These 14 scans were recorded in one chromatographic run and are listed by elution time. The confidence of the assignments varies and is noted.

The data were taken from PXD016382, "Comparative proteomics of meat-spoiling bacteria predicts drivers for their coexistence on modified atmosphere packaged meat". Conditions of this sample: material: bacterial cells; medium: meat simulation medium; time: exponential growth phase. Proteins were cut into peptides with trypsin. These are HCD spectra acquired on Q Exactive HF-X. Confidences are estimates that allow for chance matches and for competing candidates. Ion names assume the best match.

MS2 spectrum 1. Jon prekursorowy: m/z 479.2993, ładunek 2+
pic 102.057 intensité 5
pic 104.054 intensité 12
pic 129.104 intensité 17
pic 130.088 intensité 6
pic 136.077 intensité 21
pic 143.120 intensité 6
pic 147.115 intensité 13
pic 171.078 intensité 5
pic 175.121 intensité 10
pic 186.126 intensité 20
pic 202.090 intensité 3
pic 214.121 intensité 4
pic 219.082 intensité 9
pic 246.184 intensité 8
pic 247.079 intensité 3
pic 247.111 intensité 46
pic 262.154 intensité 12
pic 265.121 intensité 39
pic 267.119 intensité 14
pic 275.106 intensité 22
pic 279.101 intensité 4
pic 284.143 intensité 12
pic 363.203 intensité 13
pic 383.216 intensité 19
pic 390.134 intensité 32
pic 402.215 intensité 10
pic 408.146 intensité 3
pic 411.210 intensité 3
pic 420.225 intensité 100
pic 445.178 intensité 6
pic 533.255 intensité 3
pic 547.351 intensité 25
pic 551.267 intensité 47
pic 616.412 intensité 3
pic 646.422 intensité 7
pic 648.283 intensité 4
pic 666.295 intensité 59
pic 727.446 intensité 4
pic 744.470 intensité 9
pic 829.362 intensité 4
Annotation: 147.115: y1 | 616.412: y5 | 744.470: y6 | 214.121: b2 | 129.104: y1-18 | 130.088: y1-17 | 727.446: y6-17 | 186.126: a2
ID: NVQEVLKK (90%)
Mass error: +19.4 ppm; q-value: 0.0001

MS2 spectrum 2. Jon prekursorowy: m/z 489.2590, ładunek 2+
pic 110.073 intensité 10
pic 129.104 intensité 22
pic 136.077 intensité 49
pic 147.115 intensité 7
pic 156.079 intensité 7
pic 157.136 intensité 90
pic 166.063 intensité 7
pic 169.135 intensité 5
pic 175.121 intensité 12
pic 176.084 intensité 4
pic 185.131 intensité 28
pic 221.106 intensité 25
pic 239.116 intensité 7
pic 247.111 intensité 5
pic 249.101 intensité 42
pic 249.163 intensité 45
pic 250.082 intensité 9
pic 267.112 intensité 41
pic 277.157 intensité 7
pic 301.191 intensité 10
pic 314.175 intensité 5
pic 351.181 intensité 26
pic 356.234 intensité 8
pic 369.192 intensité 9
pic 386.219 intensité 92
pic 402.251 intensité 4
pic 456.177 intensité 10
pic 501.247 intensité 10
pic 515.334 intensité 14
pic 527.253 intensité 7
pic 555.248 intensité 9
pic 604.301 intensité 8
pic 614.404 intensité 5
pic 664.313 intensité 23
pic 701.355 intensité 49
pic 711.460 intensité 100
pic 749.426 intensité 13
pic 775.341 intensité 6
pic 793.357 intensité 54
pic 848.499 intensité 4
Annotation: 147.115: y1 | 604.301: y5 | 701.355: y6 | 351.181: y6(2+) | 277.157: b2 | 129.104: y1-18 | 249.163: a2 | 456.177: internal PDEN | 555.248: internal PDENV | 136.077: immonium Y
ID: IYPDENVK (90%)
Mass error: +17.3 ppm; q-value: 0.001
Likely interfering peptide: EHPVLLNR (2+), giving 175.121: y1 | 267.112: b2 | 402.251: y3 | 515.334: y4 | 614.404: y5 | 711.460: y6

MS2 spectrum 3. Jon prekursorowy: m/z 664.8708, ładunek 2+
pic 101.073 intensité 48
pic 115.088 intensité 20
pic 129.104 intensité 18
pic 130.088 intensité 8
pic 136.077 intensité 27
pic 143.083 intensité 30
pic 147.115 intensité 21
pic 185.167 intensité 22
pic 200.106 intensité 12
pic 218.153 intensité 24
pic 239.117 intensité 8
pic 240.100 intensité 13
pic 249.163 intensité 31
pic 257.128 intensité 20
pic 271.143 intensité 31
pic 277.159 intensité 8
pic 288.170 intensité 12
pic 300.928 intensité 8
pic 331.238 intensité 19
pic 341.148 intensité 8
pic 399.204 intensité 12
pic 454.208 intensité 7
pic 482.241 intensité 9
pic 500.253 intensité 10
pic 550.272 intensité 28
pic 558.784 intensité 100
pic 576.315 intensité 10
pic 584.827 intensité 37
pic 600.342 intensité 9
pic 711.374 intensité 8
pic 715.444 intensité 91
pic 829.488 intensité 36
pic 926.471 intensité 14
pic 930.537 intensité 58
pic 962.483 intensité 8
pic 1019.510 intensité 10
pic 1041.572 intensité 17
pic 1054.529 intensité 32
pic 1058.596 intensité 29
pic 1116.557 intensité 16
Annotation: 147.115: y1 | 218.153: y2 | 331.238: y3 | 715.444: y7 | 829.488: y8 | 930.537: y9 | 1058.596: y10 | 143.083: b2 | 271.143: b3 | 399.204: b4 | 500.253: b5 | 129.104: y1-18 | 130.088: y1-17 | 1041.572: y10-17 | 584.827: y11-18(2+) | 482.241: b5-18 | 115.088: a2 | 200.106: internal AQ | 257.128: internal QQ | 101.073: immonium Q
ID: AAQQTNPSSILAK (99%)
Mass error: +13.1 ppm; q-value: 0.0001
Likely interfering peptide: LVPGNGQITMNGK (2+), giving 550.272: y5 | 962.483: y9 | 1019.510: y10 | 1116.557: y11

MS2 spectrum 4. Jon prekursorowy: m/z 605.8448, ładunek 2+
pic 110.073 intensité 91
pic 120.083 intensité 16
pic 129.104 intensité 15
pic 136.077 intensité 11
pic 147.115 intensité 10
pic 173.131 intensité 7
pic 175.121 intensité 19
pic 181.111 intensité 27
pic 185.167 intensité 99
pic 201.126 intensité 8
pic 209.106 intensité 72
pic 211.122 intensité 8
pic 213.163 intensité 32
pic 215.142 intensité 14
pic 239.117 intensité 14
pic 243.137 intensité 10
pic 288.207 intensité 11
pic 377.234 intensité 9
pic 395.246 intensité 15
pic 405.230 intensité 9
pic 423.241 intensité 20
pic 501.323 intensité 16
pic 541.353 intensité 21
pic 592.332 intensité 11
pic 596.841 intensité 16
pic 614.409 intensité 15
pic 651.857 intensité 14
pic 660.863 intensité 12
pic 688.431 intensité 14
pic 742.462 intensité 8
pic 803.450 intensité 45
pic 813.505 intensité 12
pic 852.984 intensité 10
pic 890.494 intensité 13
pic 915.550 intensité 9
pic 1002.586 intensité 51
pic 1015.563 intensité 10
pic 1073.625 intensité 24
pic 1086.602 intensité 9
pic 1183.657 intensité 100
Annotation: 175.121: y1 | 541.353: y5 | 915.550: y8 | 1002.586: y9 | 1073.625: y10 | 209.106: b2 | 181.111: a2 | 596.841: parent-18(2+) | 110.073: immonium H | 120.083: immonium F
ID: HASNLFPIVGR (99%)
Mass error: +10.9 ppm; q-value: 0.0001
Likely interfering peptide: LVALTHPASDAQLNVIR (3+), giving 213.163: b2 | 288.207: y2 | 501.323: y4 | 614.409: y5 | 742.462: y6 | 813.505: y7 | 1015.563: y9 | 1086.602: y10 | 1183.657: y11

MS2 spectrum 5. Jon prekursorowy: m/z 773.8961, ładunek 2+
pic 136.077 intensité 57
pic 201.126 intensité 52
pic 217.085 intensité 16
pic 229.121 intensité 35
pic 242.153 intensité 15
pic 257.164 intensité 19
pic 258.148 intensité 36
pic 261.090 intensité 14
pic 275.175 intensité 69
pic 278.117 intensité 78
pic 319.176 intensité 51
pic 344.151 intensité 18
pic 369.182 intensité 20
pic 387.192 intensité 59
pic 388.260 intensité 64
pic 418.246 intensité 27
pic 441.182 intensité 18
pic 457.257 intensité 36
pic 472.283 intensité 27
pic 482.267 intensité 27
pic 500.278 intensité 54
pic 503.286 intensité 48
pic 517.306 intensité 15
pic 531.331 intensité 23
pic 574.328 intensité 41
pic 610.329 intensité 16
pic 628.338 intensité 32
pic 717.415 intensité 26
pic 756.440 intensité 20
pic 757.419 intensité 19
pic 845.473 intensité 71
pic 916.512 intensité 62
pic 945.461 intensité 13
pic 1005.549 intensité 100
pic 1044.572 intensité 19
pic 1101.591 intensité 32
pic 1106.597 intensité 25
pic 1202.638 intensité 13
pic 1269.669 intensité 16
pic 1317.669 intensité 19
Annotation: 319.176: y3 | 418.246: y4 | 531.331: y5 | 717.415: y6 | 845.473: y8 | 916.512: y9 | 1044.572: y10 | 1101.591: y11 | 1202.638: y12 | 1317.669: y13 | 229.121: b2 | 344.151: b3 | 201.126: a2
ID: VEDTGQAGAWLVSGR via the M+1 peak (90%)

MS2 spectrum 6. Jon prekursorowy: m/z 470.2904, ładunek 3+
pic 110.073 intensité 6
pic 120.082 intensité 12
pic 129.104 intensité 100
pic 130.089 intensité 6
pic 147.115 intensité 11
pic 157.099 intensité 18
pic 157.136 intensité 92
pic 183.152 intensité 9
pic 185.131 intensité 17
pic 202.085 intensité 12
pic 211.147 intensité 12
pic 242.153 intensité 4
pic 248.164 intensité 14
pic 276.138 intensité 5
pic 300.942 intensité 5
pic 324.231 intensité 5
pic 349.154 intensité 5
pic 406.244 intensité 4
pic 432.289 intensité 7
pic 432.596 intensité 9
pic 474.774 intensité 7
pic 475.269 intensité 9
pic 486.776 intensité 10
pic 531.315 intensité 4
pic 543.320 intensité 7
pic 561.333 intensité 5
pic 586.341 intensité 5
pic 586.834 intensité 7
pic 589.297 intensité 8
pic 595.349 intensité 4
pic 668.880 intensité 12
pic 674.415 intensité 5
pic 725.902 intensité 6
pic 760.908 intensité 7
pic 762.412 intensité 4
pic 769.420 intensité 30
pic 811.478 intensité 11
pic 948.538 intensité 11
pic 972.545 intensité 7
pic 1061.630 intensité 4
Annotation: 147.115: y1 | 762.412: y6 | 972.545: y8 | 486.776: y8(2+) | 543.320: y9(2+) | 432.596: y11(3+) | 211.147: b2 | 324.231: b3 | 129.104: y1-18 | 130.089: y1-17 | 183.152: a2
ID: LPILPLTEQEKK (90%)
Mass error: +11.1 ppm; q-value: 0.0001
Likely interfering peptide: AIGVSNFQIHHLEALTK (4+), giving 185.131: b2 | 242.153: b3 | 248.164: y2 | 432.289: y4 | 561.333: y5 | 674.415: y6 | 811.478: y7 | 948.538: y8 | 1061.630: y9

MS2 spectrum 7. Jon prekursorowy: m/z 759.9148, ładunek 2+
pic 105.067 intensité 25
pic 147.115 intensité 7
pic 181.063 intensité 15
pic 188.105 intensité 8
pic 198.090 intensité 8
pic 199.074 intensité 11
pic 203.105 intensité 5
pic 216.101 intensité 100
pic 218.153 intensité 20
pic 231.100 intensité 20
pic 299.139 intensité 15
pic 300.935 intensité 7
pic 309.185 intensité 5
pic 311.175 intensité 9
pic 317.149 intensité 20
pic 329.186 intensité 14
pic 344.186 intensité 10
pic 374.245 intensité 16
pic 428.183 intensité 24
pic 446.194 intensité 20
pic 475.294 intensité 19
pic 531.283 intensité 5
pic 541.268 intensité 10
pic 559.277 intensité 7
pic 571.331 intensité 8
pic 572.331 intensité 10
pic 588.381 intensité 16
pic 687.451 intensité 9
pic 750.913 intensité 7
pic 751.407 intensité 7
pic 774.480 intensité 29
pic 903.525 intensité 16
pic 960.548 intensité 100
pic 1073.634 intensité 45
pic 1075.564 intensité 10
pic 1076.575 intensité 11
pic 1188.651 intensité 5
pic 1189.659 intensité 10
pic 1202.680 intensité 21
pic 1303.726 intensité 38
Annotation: 147.115: y1 | 218.153: y2 | 374.245: y4 | 475.294: y5 | 588.381: y6 | 687.451: y7 | 774.480: y8 | 903.525: y9 | 960.548: y10 | 1073.634: y11 | 1202.680: y12 | 1303.726: y13 | 216.101: b2 | 317.149: b3 | 446.194: b4 | 559.277: b5 | 198.090: b2-18 | 199.074: b2-17 | 299.139: b3-18 | 428.183: b4-18 | 541.268: b5-18 | 188.105: a2 | 531.283: a5 | 750.913: parent-18(2+) | 751.407: parent-17(2+) | 203.105: internal TE-28 | 231.100: internal TE | 329.186: internal TGVA | 344.186: internal TEL
ID: SQTELGESVLTGVAK (99%)
Mass error: +14.0 ppm; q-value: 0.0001

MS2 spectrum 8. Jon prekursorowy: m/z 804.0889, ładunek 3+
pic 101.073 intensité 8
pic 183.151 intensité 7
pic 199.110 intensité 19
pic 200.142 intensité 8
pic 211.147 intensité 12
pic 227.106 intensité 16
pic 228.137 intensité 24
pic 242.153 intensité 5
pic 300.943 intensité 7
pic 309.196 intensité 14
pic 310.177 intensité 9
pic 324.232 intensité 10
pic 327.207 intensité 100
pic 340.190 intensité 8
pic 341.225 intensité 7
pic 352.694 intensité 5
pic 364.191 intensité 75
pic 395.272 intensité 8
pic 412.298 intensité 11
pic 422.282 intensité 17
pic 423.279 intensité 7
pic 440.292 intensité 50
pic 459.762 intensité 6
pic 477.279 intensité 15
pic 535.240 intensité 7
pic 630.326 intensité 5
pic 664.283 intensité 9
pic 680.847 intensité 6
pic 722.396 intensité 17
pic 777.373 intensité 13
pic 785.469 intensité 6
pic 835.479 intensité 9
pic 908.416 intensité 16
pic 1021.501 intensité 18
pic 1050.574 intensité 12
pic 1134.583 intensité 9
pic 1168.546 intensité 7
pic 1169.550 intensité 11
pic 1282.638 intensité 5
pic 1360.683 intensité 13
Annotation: 535.240: y5 | 664.283: y6 | 777.373: y7 | 908.416: y8 | 1021.501: y9 | 1134.583: y10 | 1360.683: y12 | 680.847: y12(2+) | 722.396: b6 | 835.479: b7 | 1050.574: b9 | 352.694: b6-18(2+) | 459.762: b8-18(2+) | 630.326: b11-17(2+) | 340.190: internal PEI | 101.073: immonium Q
ID: HIELTQITNPEIIMLEADSDK (90%)
Mass error: +14.6 ppm; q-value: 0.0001

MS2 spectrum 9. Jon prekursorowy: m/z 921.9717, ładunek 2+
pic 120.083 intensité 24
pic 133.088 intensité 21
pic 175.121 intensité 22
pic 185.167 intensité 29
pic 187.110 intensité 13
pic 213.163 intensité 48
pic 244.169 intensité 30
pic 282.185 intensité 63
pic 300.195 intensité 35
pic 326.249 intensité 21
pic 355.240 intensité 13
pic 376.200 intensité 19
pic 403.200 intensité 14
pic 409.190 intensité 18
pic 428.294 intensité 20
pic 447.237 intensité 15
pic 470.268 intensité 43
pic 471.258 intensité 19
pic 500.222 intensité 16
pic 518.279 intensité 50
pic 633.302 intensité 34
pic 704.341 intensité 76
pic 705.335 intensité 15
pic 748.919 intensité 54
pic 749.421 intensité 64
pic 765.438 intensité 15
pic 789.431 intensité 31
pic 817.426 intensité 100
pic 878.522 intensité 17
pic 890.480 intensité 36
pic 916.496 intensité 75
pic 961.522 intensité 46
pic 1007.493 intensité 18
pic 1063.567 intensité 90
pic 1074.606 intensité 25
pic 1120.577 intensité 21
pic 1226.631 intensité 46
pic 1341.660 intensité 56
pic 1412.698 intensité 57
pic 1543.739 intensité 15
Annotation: 175.121: y1 | 376.200: y3 | 447.237: y4 | 518.279: y5 | 633.302: y6 | 704.341: y7 | 817.426: y8 | 916.496: y9 | 1063.567: y10 | 1226.631: y11 | 1341.660: y12 | 1412.698: y13 | 1543.739: y14 | 187.110: b2 | 300.195: b3 | 282.185: b3-18 | 185.167: internal VI-28 | 213.163: internal VI | 120.083: immonium F
ID: VSLMADYFVIADAASNR (99%)
Mass error: +16.6 ppm; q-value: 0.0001

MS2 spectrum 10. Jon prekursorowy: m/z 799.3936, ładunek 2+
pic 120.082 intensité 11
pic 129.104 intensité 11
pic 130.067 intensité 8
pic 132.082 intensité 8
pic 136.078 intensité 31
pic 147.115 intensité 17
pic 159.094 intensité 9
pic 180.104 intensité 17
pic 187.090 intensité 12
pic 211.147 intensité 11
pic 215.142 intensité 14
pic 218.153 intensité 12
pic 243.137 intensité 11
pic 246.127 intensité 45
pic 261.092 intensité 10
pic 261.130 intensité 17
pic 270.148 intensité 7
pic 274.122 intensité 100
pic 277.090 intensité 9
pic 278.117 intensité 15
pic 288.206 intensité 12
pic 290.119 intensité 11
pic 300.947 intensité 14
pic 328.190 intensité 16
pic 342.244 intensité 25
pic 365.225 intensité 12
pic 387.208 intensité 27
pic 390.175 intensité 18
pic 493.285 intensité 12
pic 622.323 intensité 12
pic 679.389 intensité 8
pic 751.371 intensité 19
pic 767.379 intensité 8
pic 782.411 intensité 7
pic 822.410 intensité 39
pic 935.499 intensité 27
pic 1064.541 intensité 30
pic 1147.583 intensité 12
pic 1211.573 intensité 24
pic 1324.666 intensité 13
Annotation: 147.115: y1 | 218.153: y2 | 365.225: y3 | 493.285: y4 | 622.323: y5 | 751.371: y6 | 822.410: y7 | 935.499: y8 | 1064.541: y9 | 1211.573: y10 | 1324.666: y11 | 274.122: b2 | 387.208: b3 | 129.104: y1-18 | 1147.583: y10-64 | 246.127: a2 | 215.142: internal EL-28 | 243.137: internal EL | 261.130: internal LM[Oxidation] | 277.090: internal M[Oxidation]E | 390.175: internal LM[Oxidation]E | 120.082: immonium F | 159.094: immonium W
ID: SWLM[Oxidation]ELAEEQFAK (99%)
Mass error: +14.5 ppm; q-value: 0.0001

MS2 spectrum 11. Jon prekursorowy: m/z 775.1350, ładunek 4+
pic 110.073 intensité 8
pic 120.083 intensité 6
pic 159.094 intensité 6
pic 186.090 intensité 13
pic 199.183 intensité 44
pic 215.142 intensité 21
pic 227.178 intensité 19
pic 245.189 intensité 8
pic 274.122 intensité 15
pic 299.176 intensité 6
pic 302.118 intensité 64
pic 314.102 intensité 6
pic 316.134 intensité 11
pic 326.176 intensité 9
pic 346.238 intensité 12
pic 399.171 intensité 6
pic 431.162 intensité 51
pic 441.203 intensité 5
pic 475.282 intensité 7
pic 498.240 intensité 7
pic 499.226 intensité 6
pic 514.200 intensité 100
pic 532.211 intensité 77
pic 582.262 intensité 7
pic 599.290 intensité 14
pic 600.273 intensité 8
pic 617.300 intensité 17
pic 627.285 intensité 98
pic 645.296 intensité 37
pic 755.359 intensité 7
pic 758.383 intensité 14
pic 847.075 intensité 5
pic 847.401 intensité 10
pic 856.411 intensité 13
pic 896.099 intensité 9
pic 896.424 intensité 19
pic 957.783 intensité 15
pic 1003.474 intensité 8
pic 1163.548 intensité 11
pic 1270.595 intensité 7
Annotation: 755.359: y7 | 856.411: y8 | 1003.474: y9 | 1163.548: y20(2+) | 847.075: y22(3+) | 896.099: y23(3+) | 957.783: y25(3+) | 227.178: b2 | 199.183: a2 | 110.073: immonium H | 120.083: immonium F
ID: ILGQFNVADDDIREEIEHFTGYGMTAR (60%)

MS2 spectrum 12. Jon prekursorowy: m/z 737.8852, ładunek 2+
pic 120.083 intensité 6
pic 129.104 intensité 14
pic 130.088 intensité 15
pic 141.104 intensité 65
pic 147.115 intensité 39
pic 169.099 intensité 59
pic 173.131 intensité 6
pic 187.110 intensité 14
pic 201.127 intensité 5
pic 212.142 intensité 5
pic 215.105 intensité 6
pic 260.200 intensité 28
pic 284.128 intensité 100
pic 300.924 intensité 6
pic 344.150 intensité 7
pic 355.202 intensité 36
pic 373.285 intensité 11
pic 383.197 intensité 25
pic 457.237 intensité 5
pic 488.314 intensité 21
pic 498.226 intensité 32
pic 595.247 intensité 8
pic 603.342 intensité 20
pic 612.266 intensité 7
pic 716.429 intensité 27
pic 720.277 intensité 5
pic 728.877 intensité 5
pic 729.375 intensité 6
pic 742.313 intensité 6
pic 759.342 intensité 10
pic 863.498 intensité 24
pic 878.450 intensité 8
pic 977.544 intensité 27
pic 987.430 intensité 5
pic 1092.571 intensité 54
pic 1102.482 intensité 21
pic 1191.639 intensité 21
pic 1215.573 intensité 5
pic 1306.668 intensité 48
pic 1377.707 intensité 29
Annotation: 147.115: y1 | 260.200: y2 | 373.285: y3 | 488.314: y4 | 603.342: y5 | 1102.482: b10 | 1215.573: b11 | 129.104: y1-18 | 130.088: y1-17 | 728.877: parent-18(2+) | 729.375: parent-17(2+) | 344.150: internal DDI | 457.237: internal DDIL
ID: LKDESNANDDILK (90%)
Mass error: +16.8 ppm; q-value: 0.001

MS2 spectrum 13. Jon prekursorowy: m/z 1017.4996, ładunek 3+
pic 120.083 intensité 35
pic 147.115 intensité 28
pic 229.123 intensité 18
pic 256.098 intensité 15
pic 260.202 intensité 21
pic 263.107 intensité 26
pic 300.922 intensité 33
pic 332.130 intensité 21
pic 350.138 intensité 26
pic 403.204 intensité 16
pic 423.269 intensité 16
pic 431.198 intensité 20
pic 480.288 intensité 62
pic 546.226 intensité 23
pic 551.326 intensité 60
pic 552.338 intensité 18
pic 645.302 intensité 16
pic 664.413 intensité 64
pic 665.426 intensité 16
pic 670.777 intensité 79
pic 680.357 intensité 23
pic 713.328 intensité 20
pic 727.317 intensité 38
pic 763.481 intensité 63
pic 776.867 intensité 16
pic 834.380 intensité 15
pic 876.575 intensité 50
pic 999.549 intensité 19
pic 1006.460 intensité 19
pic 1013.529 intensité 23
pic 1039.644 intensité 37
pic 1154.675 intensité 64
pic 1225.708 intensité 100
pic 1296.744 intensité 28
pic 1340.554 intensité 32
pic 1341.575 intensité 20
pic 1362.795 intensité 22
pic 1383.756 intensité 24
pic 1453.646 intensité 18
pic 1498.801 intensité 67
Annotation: 147.115: y1 | 260.202: y2 | 423.269: y3 | 480.288: y4 | 551.326: y5 | 664.413: y6 | 763.481: y7 | 876.575: y8 | 1039.644: y9 | 1154.675: y10 | 1225.708: y11 | 1296.744: y12 | 1383.756: y13 | 1498.801: y14 | 263.107: b2 | 350.138: b3 | 1340.554: b12 | 670.777: b12(2+) | 1453.646: b13 | 727.317: b13(2+) | 776.867: b14(2+) | 834.380: b15(2+) | 332.130: b3-18 | 431.198: b4-18 | 229.123: internal VE | 120.083: immonium F
ID: FDSVEGM[Oxidation]KEDADLVDSAADYLVIAGYLK (90%)
Mass error: +9.6 ppm; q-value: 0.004

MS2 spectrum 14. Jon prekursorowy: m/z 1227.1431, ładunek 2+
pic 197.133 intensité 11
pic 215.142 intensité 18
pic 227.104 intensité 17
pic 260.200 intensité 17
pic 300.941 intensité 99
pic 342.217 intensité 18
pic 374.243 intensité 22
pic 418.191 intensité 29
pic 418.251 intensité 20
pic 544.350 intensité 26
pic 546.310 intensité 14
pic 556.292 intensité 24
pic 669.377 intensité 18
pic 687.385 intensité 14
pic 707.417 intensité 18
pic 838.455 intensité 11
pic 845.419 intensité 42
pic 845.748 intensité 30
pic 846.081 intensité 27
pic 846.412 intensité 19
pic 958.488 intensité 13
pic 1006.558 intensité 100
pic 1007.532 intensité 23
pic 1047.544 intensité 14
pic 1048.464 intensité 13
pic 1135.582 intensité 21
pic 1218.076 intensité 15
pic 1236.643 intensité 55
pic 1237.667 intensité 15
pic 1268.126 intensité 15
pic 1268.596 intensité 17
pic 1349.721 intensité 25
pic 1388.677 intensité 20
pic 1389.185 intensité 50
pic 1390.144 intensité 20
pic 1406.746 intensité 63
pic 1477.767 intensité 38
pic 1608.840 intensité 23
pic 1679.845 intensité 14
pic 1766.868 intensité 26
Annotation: 260.200: y2 | 374.243: y3 | 544.350: y5 | 707.417: y6 | 838.455: y7 | 1006.558: y9 | 1135.582: y10 | 1236.643: y11 | 1349.721: y12 | 1406.746: y13 | 1477.767: y14 | 1608.840: y15 | 1679.845: y16 | 1766.868: y17 | 687.385: b8 | 1047.544: b12 | 556.292: b7-18 | 669.377: b8-18 | 958.488: b11-18 | 215.142: internal IT | 227.104: internal EP
ID: GLAGAGFLSAMAGITEPAMYGINLK (99%)
Mass error: +9.0 ppm; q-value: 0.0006